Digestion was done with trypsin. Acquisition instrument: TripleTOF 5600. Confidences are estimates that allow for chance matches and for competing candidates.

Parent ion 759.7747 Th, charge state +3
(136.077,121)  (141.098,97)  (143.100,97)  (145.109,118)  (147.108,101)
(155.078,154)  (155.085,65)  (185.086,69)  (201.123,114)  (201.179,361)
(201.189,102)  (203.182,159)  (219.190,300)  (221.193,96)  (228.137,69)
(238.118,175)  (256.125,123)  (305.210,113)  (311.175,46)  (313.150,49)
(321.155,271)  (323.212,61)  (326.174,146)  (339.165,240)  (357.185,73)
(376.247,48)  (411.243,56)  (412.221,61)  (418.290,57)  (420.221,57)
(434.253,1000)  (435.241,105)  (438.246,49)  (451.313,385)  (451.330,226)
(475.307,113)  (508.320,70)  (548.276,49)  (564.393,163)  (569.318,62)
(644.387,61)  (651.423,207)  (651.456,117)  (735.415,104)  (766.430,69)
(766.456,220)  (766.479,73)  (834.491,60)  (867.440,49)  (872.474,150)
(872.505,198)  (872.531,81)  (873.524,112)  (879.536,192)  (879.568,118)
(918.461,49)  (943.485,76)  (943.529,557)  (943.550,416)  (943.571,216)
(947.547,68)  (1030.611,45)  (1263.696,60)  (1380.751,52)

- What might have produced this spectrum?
    (itraq8)-EPLDIAPGTTVIDSLK(itraq8) 99%

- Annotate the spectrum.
  238.118 = int(PGT-H2O), 256.125 = int(PGT), 305.210 = whole tag, 434.253 = b1, 451.313 = y1, 564.393 = y2, 644.387 = b3, 651.423 = y3, 766.456 = y4, 872.505 = b5, 879.536 = y5, 943.550 = b6, 1380.751 = b11-H2O

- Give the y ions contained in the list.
  y1, y2, y3, y4 and y5.

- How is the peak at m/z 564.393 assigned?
  m/z 564.393 is identified as y2, representing the last 2 residues (LK), charge 1+.

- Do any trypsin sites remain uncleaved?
  Missed cleavages: none.

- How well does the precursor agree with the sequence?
  Calculation gives m/z 759.7769, hence an error of -2.9 ppm.